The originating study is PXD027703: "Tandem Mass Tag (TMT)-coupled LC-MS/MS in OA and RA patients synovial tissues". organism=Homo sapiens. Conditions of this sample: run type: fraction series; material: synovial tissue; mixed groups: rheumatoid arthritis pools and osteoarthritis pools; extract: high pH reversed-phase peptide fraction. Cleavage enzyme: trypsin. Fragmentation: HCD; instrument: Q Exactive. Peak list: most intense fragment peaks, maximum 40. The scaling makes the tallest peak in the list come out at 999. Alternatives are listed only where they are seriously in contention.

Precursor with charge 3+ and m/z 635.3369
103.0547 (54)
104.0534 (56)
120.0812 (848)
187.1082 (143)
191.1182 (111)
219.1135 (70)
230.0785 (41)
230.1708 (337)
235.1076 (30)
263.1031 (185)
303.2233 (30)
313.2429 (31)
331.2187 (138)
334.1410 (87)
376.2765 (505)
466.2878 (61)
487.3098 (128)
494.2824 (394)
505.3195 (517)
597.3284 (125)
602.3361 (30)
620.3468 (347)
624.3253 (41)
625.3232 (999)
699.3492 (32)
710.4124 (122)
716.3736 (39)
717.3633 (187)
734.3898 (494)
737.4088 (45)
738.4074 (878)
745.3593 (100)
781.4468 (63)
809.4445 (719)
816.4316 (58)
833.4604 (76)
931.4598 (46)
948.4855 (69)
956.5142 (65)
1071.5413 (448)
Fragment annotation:
376.2765 y1 +K(tmt)
505.3195 y2 +E
620.3468 y3 +D
734.3898 y4 +N
833.4604 y5 +V
948.4855 y6 +D
331.2187 b1 +(tmt)-T
494.2824 b2 +Y
625.3232 b3 +M
738.4074 b4 +L
809.4445 b5 +A
956.5142 b6 +F
1071.5413 b7 +D
487.3098 y2-18
602.3361 y3-18
716.3736 y4-18
717.3633 y4-17
816.4316 y5-17
931.4598 y6-17
303.2233 a1
466.2878 a2
597.3284 a3
710.4124 a4
781.4468 a5
191.1182 AF-28 internal
219.1135 AF internal
230.0785 ND internal
235.1076 FD-28 internal
263.1031 FD internal
334.1410 AFD internal
104.0534 Imm-M
120.0812 Imm-F
230.1708 cleaved tag
Putative IDs:
- (tmt)-TYMLAFDVNDEK(tmt) (0.99)
Chemical formula: C80[13C]8H136N16[15N]2O26S; Calculated monoisotopic mass: 1902.9803 Da; Source protein: Alpha-1-acid glycoprotein 1 (ORM1, P02763); Taxon: Homo sapiens; Observed mass: 1902.989 Da; Residues the ladder does not order: none